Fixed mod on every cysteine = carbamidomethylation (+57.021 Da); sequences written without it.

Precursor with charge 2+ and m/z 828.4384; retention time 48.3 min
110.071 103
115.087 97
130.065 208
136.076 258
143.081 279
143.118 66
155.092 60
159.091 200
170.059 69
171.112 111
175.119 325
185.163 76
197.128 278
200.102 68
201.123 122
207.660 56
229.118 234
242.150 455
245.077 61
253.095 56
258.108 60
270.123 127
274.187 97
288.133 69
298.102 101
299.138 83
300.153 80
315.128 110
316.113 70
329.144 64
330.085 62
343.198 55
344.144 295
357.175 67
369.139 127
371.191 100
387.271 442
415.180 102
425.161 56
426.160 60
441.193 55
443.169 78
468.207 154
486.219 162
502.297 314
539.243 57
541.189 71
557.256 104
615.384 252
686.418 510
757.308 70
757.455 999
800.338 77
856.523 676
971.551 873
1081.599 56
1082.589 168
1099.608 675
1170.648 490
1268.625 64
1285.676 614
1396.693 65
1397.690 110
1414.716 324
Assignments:
ion	m/z
y1 +R	175.119
y2 +V	274.187
y3 +L	387.271
y4 +D	502.297
y5 +L	615.384
y6 +A	686.418
y7 +A	757.455
y8 +V	856.523
y9 +D	971.551
y10 +Q	1099.608
y11 +A	1170.648
y12 +D	1285.676
y13 +E	1414.716
b2 +AA	143.081
b3 +V	242.150
b4 +E	371.191
b5 +D	486.219
b6 +A	557.256
b8 +QD	800.338
y10-H2O	1081.599
y10-NH3	1082.589
y13-H2O	1396.693
y13-NH3	1397.690
b5-H2O	468.207
b6-H2O	539.243
a2	115.087
a4	343.198
internal AV-CO	143.118
internal AV	171.112
internal AQ	200.102
internal VE-CO	201.123
internal VE	229.118
internal ED	245.077
internal EDA-H2O	298.102
internal AVE	300.153
internal DAQ	315.128
internal EDA	316.113
internal VED	344.144
internal DVAA	357.175
internal AVED	415.180
Candidate: AAVEDAQDVAALDLVR
Confidence: very high
Other contenders: none in contention
Modified residues: none; Chemical formula: C70H118N20O26; Theoretical neutral mass: 1654.8526 Da; Mass error: +5.8 ppm; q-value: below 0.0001

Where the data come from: Proteolysis: trypsin. The peptide ions were fragmented by HCD; the mass spectrometer was Q Exactive.